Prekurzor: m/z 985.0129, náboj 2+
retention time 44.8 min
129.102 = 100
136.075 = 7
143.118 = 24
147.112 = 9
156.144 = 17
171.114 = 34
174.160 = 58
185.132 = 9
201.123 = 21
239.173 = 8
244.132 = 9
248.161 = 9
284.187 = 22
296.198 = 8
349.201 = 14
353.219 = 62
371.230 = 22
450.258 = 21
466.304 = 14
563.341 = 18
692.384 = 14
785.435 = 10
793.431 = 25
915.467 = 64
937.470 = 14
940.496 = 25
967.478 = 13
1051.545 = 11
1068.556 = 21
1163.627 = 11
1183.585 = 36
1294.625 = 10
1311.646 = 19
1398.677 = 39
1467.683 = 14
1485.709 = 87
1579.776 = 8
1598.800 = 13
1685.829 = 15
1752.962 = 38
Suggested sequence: AVISISSQDQFTELTTTK
Probability: 0.99
Monoisotopic mass: 1968.0052 Da
Precursor mass error: +3.1 ppm
Backbone bonds with an ion: 15 of 17
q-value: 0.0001
Measured neutral mass: 1968.011 Da
Residues whose order the peaks leave open: A1-V2
Peak labels:
129.102 = 100 "y1-H2O"
136.075 = 7 "unknown"
143.118 = 24 "a2"
147.112 = 9 "y1"
156.144 = 17 "unknown"
171.114 = 34 "b2"
174.160 = 58 "unknown"
185.132 = 9 "unknown"
201.123 = 21 "internal-IS"
239.173 = 8 "unknown"
244.132 = 9 "unknown"
248.161 = 9 "y2"
284.187 = 22 "unknown"
296.198 = 8 "unknown"
349.201 = 14 "unknown"
353.219 = 62 "b4-H2O"
371.230 = 22 "b4"
450.258 = 21 "y4"
466.304 = 14 "b5-H2O"
563.341 = 18 "y5"
692.384 = 14 "y6"
785.435 = 10 "unknown"
793.431 = 25 "y7"
915.467 = 64 "unknown"
937.470 = 14 "unknown"
940.496 = 25 "y8"
967.478 = 13 "unknown"
1051.545 = 11 "unknown"
1068.556 = 21 "y9"
1163.627 = 11 "unknown"
1183.585 = 36 "y10"
1294.625 = 10 "y11-NH3"
1311.646 = 19 "y11"
1398.677 = 39 "y12"
1467.683 = 14 "unknown"
1485.709 = 87 "y13"
1579.776 = 8 "unknown"
1598.800 = 13 "y14"
1685.829 = 15 "y15"
1752.962 = 38 "unknown"

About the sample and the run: Digestion of the proteins employed trypsin.